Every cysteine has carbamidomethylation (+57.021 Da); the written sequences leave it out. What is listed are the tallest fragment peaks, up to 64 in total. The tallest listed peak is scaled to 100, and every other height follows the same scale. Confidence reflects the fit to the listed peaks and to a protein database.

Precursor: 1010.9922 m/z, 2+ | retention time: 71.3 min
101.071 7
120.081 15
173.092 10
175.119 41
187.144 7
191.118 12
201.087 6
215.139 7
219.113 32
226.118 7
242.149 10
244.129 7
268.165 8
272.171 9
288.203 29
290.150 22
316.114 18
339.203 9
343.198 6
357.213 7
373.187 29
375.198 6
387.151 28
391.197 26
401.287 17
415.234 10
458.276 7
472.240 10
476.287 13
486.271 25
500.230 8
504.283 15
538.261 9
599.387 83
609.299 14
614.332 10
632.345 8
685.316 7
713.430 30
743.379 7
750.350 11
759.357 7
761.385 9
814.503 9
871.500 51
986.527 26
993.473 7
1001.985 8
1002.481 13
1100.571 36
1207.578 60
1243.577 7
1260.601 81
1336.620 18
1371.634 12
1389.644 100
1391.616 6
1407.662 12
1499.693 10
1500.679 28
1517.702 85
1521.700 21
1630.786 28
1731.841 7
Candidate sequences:
  FAATLQECNDGTNPTLIR: favoured, 75%
  FAATLQECNDGTNPTIIR: outside chance, 25%
Fragment assignments, assuming the first: immonium Q (101.07) | immonium F (120.08) | int(AT) (173.09) | y1 (175.12) | int(TL-CO) (187.14) | a2 (191.12) | int(TL) (215.14) | b2 (219.11) | int(AAT-H2O) (226.12) | int(LQ) (242.15) | int(AAT) (244.13) | y2 (288.20) | b3 (290.15) | int(TLQ) (343.20) | int(AATL) (357.21) | b4-H2O (373.19) | b4 (391.20) | y3 (401.29) | int(TLQE) (472.24) | a5 (476.29) | b5-H2O (486.27) | b5 (504.28) | y5 (599.39) | b6-H2O (614.33) | b6 (632.35) | y6 (713.43) | b7-H2O (743.38) | y13-H2O 2+ (750.35) | y13 2+ (759.36) | b7 (761.39) | y8 (871.50) | y9 (986.53) | prec-H2O 2+ (1001.99) | prec-NH3 2+ (1002.48) | y10 (1100.57) | y11-NH3 (1243.58) | y11 (1260.60) | y12-H2O (1371.63) | y12 (1389.64) | y13-H2O (1499.69) | y13-NH3 (1500.68) | y13 (1517.70) | y14 (1630.79) | y15 (1731.84)
Probably co-isolated: AEDAINAEPLCEVAYNNK/2 at m/z 1010.97, with b2 (201.09) | b3 (316.11) | y3 (375.20) | b4 (387.15) | y4 (538.26) | y5 (609.30) | b7 (685.32) | y10 (1207.58) | y11 (1336.62) | y12 (1407.66) | y13 (1521.70)

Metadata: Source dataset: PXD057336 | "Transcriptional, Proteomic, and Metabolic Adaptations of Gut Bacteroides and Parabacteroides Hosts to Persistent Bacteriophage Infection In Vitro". The peptides result from digestion with trypsin. The peptide ions were fragmented by HCD; the mass spectrometer was Orbitrap Exploris 480.